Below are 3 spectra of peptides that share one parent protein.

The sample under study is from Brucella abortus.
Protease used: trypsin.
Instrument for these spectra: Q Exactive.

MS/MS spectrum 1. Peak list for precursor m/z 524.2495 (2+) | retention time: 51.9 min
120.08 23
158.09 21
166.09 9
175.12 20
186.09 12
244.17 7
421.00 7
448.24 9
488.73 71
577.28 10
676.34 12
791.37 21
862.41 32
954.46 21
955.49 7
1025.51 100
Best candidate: NAADVEAAMR (confidence 99%)
Fragment annotation: 158.09 = a2 | 175.12 = y1 | 186.09 = b2 | 448.24 = y4 | 577.28 = y5 | 676.34 = y6 | 791.37 = y7 | 862.41 = y8

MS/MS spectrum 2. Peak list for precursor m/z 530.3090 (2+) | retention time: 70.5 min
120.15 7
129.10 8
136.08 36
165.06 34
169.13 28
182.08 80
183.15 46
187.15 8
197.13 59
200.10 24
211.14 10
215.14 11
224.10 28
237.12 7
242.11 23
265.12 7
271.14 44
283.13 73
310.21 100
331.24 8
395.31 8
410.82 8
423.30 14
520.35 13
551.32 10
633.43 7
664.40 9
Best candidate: GSPIPVLITY (confidence 99%)
Fragment annotation: 136.08 = imm. Y | 182.08 = y1 | 224.10 = b3-18 | 242.11 = b3 | 265.12 = y2-18 | 283.13 = y2 | 310.21 = int. IPV | 423.30 = int. IPVL | 520.35 = int. PIPVL | 551.32 = b6 | 633.43 = int. PIPVLI | 664.40 = b7

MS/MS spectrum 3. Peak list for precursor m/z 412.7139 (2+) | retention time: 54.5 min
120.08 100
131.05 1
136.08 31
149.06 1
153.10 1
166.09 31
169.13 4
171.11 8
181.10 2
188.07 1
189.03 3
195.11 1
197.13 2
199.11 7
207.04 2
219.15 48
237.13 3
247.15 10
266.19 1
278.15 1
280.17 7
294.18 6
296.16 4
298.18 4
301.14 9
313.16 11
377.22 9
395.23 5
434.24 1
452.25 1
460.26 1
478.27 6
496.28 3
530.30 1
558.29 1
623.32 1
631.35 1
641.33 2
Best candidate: TPPVTYF (confidence 98%)
Fragment annotation: 120.08 = imm. F | 136.08 = imm. Y | 166.09 = y1 | 169.13 = int. PV-28 | 171.11 = a2 | 181.10 = b2-18 | 195.11 = int. PP | 197.13 = int. PV | 199.11 = b2 | 278.15 = b3-18 | 280.17 = int. PVT-18 | 294.18 = int. PPV | 296.16 = b3 | 298.18 = int. PVT | 377.22 = b4-18 | 395.23 = b4 | 478.27 = b5-18 | 496.28 = b5 | 558.29 = int. PPVTY | 641.33 = b6-18

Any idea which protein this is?
Large ribosomal subunit protein uL11 (rplK, Q57CP4).

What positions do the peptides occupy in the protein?
GSPIPVLITY (52-61), TPPVTYF (73-79), NAADVEAAMR (118-127).

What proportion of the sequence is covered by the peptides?
The protein has 142 residues and they cover 27 of them (19%).